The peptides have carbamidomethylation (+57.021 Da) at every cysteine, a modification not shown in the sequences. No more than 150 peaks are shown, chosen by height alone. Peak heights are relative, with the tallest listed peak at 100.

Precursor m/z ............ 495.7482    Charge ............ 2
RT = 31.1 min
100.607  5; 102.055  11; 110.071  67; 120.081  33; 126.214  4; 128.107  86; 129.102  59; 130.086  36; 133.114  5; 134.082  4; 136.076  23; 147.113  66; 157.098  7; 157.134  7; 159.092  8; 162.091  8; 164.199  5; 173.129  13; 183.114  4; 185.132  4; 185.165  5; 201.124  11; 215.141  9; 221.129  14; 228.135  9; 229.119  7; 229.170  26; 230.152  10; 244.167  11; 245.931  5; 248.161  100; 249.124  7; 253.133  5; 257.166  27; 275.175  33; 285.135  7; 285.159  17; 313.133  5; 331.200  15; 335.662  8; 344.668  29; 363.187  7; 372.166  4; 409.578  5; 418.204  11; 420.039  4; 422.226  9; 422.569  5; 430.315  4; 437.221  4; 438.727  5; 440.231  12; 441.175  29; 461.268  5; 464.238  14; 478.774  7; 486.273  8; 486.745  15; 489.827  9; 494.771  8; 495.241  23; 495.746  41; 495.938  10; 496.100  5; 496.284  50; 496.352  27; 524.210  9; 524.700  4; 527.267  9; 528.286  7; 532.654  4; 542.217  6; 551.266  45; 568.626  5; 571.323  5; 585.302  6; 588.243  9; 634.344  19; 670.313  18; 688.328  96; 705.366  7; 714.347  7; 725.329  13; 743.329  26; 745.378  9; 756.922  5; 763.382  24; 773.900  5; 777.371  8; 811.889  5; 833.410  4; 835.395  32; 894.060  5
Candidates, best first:
* (ac)-LFHSTDTK - confident, 99%
Modified residues: acetylation on the N-terminus | Calculated mass: 989.4818 Da | Protein: E3 ubiquitin-protein ligase RNF114 (RNF114, Q9Y508) | Species: Homo sapiens | Stretches of unproven order: none
Peak annotations: 147.113: y1 | 248.161: y2 | 363.187: y3 | 464.238: y4 | 551.266: y5 | 688.328: y6 | 344.668: y6²⁺ | 835.395: y7 | 418.204: y7²⁺ | 440.231: b3 | 527.267: b4 | 743.329: b6 | 372.166: b6²⁺ | 129.102: y1-H2O | 130.086: y1-NH3 | 230.152: y2-H2O | 670.313: y6-H2O | 335.662: y6-H2O²⁺ | 285.159: b2-H2O | 422.226: b3-H2O | 725.329: b6-H2O | 128.107: a1 | 275.175: a2 | 486.745: precursor-H2O²⁺ | 495.746: precursor²⁺ | 285.135: internal FH | 441.175: internal HSTD | 110.071: Imm-H | 120.081: Imm-F

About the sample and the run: Biological source: Homo sapiens. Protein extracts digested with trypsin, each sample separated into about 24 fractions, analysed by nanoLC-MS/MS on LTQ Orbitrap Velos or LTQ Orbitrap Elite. The proteins had been digested by trypsin. Ion dissociation was performed by HCD.